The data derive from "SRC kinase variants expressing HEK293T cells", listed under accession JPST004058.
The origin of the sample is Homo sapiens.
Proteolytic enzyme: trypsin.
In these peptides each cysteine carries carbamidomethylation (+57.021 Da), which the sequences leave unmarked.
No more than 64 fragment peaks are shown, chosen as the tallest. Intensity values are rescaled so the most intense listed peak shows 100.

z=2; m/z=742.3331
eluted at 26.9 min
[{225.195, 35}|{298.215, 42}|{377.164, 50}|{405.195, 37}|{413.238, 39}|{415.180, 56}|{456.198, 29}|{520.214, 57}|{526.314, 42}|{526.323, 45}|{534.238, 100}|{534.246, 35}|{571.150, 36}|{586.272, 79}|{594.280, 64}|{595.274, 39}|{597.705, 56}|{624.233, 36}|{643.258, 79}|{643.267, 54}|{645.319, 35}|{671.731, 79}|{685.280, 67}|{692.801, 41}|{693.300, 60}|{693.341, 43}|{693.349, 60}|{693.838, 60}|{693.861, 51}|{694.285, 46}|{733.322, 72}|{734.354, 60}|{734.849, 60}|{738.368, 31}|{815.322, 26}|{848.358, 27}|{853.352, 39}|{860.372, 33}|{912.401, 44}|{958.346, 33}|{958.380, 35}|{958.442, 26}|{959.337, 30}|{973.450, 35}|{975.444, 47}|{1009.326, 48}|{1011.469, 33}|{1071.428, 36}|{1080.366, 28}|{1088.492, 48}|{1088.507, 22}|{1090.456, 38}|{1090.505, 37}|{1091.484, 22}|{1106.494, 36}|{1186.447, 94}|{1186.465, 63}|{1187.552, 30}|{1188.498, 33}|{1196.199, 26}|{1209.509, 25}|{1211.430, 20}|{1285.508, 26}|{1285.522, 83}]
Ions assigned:
| m/z | ion |
|---|---|
| 405.195 | y3+ +EEK |
| 534.238 | y4+ +E |
| 958.346 | y7+ +S(+79.97)EQ |
| 1071.428 | y8+ +L |
| 1186.447 | y9+ +D |
| 1285.522 | y10+ +V |
| 643.267 | y10++ |
| 692.801 | y11++ +V |
| 298.215 | b3+ +VVV |
| 413.238 | b4+ +D |
| 526.323 | b5+ +L |
| 860.372 | y7-H3PO4+ |
| 973.450 | y8-H3PO4+ |
| 1088.492 | y9-H3PO4+ |
| 1187.552 | y10-H3PO4+ |
| 594.280 | y10-H3PO4++ |
| 693.341 | prec-H3PO4++ |
| 733.322 | prec-H2O++ |
| 693.300 | y11++ iso1 |
| 693.838 | prec-H3PO4++ iso1 |
Interpretation: VVVDLS(+79.97)EQEEEK
How sure: 99%
PTMs: phosphorylation on S6 | Elemental formula: C59H99N14O28P | Bond coverage: 7 of 11 | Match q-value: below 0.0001 | Source protein: tRNA (guanine(26)-N(2))-dimethyltransferase (TRMT1, Q9NXH9)